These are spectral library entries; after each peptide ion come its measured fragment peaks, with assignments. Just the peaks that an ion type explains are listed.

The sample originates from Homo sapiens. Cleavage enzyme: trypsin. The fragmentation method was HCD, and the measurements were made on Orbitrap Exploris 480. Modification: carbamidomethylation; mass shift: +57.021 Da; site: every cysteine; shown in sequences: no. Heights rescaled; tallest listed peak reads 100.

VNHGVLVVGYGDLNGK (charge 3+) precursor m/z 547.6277
110.071 7 immonium H
129.101 7 y1-H2O
136.075 55 immonium Y
147.111 6 y1
157.096 5 int(GV)
193.096 22 int(GY-CO)
204.133 5 y2
221.091 9 int(GY)
286.140 5 int(GDL)
301.150 6 y3-NH3
318.177 13 y3
351.180 4 b3
383.689 9 y7^2
393.137 4 int(GYGD)
407.239 4 int(HGVL)
408.197 9 b4
431.259 15 y4
479.268 4 a5
507.262 35 b5
603.307 78 y6
620.350 87 b6
691.426 11 a7
701.405 4 b7-H2O
702.389 5 b7-NH3
719.417 71 b7
749.346 4 y7-NH3
766.372 30 y7
806.373 9 y8-NH3
818.487 6 b8
823.390 100 y8
875.507 17 b9
904.446 4 y9-H2O
922.463 24 y9
How sure: 99%

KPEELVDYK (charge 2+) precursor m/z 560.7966
129.102 55 y1-H2O
130.086 13 y1-NH3
136.075 19 immonium Y
147.112 42 y1
226.155 12 b2
292.163 7 y2-H2O
310.175 100 y2
356.143 9 int(PEE)
425.203 9 y3
469.225 13 int(PEEL)
496.748 23 y8^2
524.271 9 y4
551.782 9 precursor-H2O^2
552.290 27 precursor-NH3^2
597.316 6 b5
637.352 8 y5
683.322 18 int(PEELVD)
696.394 7 b6
766.387 9 y6
794.399 16 b7-NH3
811.416 100 b7
895.434 12 y7
974.474 14 b8
992.495 70 y8
How sure: 99%